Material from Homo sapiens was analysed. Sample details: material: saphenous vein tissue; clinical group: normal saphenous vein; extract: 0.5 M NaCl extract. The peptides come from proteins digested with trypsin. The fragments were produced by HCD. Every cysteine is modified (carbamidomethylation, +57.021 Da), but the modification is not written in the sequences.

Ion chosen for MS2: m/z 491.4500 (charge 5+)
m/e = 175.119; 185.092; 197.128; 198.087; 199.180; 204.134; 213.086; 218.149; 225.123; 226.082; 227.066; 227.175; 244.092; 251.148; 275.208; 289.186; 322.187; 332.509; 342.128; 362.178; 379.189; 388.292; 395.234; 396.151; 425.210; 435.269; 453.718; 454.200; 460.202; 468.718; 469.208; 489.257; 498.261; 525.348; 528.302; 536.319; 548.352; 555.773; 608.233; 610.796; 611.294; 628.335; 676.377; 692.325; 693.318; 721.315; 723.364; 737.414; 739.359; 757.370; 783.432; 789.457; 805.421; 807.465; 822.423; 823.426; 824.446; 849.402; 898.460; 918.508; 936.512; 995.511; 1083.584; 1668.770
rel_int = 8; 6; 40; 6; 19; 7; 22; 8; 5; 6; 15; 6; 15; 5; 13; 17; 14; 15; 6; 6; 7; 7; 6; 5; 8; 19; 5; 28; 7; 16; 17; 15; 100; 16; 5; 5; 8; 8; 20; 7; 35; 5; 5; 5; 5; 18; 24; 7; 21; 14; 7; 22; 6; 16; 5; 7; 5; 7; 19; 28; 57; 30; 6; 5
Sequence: ILAHLTGTEFMQDPDEEHLKK via the M+1 peak 0.90
Calculated mass: 2451.2104 Da; Share of listed intensity explained: 63%; Protein match: PDZ and LIM domain protein 7 (PDLIM7, Q9NR12); Location: 169-189; Protein's organism: Homo sapiens; Neutral mass: 2452.214 Da (M+1 peak)
Ions assigned:
185.092: internal DP-CO
199.180: a2
213.086: internal DP
227.175: b2
244.092: internal QD
251.148: internal HL
275.208: y2
322.187: internal LAH
332.509: y8+++
342.128: internal PDE
388.292: y3
395.234: b8-H2O++
396.151: internal EEH
435.269: b4
489.257: y8-H2O++
498.261: y8++
525.348: y4
548.352: b5
555.773: y9++
608.233: internal PDEEH
610.796: y10-H2O++
611.294: y10-NH3++
721.315: internal PDEEHL
783.432: y6
789.457: b8-H2O
807.465: b8
898.460: y7
918.508: b9-H2O
936.512: b9
995.511: y8
1083.584: b10